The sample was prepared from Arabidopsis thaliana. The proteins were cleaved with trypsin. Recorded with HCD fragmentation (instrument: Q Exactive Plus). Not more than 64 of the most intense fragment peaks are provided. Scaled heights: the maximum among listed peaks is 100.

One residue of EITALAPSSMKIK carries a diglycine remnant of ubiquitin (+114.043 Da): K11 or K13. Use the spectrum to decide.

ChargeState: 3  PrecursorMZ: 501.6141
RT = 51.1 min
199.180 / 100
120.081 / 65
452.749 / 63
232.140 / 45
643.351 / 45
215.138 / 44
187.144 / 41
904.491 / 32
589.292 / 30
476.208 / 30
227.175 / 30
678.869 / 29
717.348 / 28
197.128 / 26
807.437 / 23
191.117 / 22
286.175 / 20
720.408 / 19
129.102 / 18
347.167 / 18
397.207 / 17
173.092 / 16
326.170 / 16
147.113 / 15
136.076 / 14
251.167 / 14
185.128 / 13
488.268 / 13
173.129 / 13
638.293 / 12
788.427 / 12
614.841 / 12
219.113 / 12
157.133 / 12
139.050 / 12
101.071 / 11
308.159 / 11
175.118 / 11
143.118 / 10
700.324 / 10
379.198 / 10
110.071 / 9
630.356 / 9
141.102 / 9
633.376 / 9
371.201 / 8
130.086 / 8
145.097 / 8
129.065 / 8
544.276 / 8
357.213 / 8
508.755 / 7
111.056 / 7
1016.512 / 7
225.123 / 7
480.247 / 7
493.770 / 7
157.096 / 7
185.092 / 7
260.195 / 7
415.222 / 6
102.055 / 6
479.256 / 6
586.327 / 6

Fits K11, not K13: y1 at 147.113 and y2 at 260.195. The modification is assigned to K11: EITALAPSSMK(gg)IK.

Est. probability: 0.99
Peak labels: 452.749 (y7++); 215.138 (a2); 904.491 (y7); 678.869 (b12++); 807.437 (y6); 286.175 (int. ITA); 720.408 (y5); 129.102 (y1-H2O); 397.207 (b4-H2O); 326.170 (b3-H2O); 147.113 (y1); 488.268 (y8++); 633.376 (y4); 130.086 (y1-NH3); 357.213 (int. TALA); 225.123 (b2-H2O); 260.195 (y2); 415.222 (b4); 102.055 (a1)